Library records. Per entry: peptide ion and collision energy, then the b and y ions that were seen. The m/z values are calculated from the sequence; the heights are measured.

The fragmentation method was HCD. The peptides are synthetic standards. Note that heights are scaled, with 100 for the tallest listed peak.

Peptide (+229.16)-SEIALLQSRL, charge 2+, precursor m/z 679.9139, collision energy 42
• [132.102,3] (y1+)
• [288.203,7] (y2+)
• [317.202,25] (b1+)
• [375.235,8] (y3+)
• [446.245,65] (b2+)
• [503.294,11] (y4+)
• [559.329,40] (b3+)
• [614.367,9] (b9++)
• [616.378,11] (y5+)
• [630.366,100] (b4+)
• [729.462,6] (y6+)
• [743.450,65] (b5+)
• [800.499,18] (y7+)
• [856.534,18] (b6+)
• [913.583,11] (y8+)
• [984.593,3] (b7+)
• [1042.625,5] (y9+)

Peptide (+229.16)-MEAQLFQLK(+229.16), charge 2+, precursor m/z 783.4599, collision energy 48
• [361.211,62] (b1+)
• [376.276,43] (y1+)
• [489.360,20] (y2+)
• [490.253,100] (b2+)
• [561.290,53] (b3+)
• [617.418,7] (y3+)
• [689.349,73] (b4+)
• [764.487,6] (y4+)
• [802.433,17] (b5+)
• [877.571,2] (y5+)
• [949.501,4] (b6+)

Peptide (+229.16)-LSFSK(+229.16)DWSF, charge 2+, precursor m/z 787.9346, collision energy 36
• [166.086,1] (y1+)
• [343.254,19] (b1+)
• [430.286,9] (b2+)
• [511.326,7] (b5++)
• [568.839,100] (b6++)
• [577.355,8] (b3+)
• [661.879,13] (b7++)
• [664.387,4] (b4+)
• [705.395,14] (b8++)
• [911.482,3] (y5+)
• [998.514,6] (y6+)
• [1136.672,1] (b6+)
• [1145.583,4] (y7+)
• [1232.615,13] (y8+)

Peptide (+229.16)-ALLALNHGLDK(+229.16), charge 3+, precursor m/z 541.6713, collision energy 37
• [301.207,16] (b1+)
• [376.276,68] (y1+)
• [399.737,63] (y5++)
• [414.291,31] (b2+)
• [456.759,8] (y6++)
• [481.803,21] (b7++)
• [491.303,51] (y2+)
• [510.314,29] (b8++)
• [513.301,2] (y7++)
• [527.375,48] (b3+)
• [548.819,2] (y8++)
• [566.856,3] (b9++)
• [598.413,84] (b4+)
• [604.387,35] (y3+)
• [624.369,5] (b10++)
• [661.408,100] (y4+)
• [661.903,1] (y10++)
• [711.497,42] (b5+)
• [798.467,9] (y5+)
• [825.540,47] (b6+)
• [912.510,4] (y6+)
• [1025.594,1] (y7+)

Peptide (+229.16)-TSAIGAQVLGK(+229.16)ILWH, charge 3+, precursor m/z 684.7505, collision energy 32
• [156.077,67] (y1+)
• [342.156,40] (y2+)
• [455.240,12] (y3+)
• [489.287,5] (b3+)
• [491.805,12] (y6++)
• [548.347,14] (y7++)
• [568.324,5] (y4+)
• [597.882,7] (y8++)
• [602.371,16] (b4+)
• [659.393,23] (b5+)
• [730.430,19] (b6+)
• [742.964,35] (b11++)
• [799.506,53] (b12++)
• [856.048,100] (b13++)
• [858.488,30] (b7+)
• [949.087,40] (b14++)
• [957.557,12] (b8+)
• [982.604,16] (y6+)
• [1070.641,5] (b9+)
• [1095.688,14] (y7+)

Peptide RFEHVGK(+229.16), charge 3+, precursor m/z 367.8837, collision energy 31
• [285.643,22] (b4++)
• [304.177,5] (b2+)
• [335.216,2] (y4++)
• [376.276,11] (y1+)
• [433.219,51] (b3+)
• [433.297,100] (y2+)
• [532.366,23] (y3+)
• [570.278,49] (b4+)

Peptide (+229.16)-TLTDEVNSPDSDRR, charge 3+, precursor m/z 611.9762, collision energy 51
• [166.114,31] (y2++)
• [175.119,85] (y1+)
• [267.143,13] (y4++)
• [331.220,66] (y2+)
• [373.183,3] (y6++)
• [444.302,31] (b2+)
• [533.279,1] (y4+)
• [545.350,17] (b3+)
• [660.377,100] (b4+)
• [789.419,23] (b5+)
• [888.488,1] (b6+)

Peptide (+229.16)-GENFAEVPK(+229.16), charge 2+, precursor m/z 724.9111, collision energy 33
• [287.192,5] (b1+)
• [376.276,9] (y1+)
• [416.234,14] (b2+)
• [473.328,100] (y2+)
• [530.277,11] (b3+)
• [572.397,16] (y3+)
• [677.346,13] (b4+)
• [701.440,7] (y4+)
• [748.383,12] (b5+)
• [772.477,8] (y5+)
• [877.425,34] (b6+)
• [919.545,2] (y6+)
• [976.494,25] (b7+)
• [1033.588,2] (y7+)

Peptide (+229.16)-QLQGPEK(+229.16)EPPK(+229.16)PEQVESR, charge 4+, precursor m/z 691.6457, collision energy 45
• [175.119,42] (y1+)
• [262.151,86] (y2+)
• [358.229,100] (b1+)
• [391.194,8] (y3+)
• [471.313,47] (b2+)
• [490.262,7] (y4+)
• [599.371,41] (b3+)
• [618.321,21] (y5+)
• [620.377,13] (b7++)
• [640.722,6] (b11+++)
• [649.867,17] (y9++)
• [656.393,29] (b4+)
• [684.898,19] (b8++)
• [698.393,26] (y10++)
• [716.087,3] (b13+++)
• [722.404,1] (y15+++)
• [733.424,5] (b9++)
• [747.363,5] (y6+)
• [753.446,3] (b5+)
• [758.774,2] (b14+++)
• [781.951,2] (b10++)
• [844.416,53] (y7+)
• [882.488,19] (b6+)
• [1054.591,2] (y14++)
• [1201.674,2] (y8+)
• [1298.727,7] (y9+)
• [1368.789,3] (b8+)
• [1395.779,17] (y10+)
• [1524.822,1] (y11+)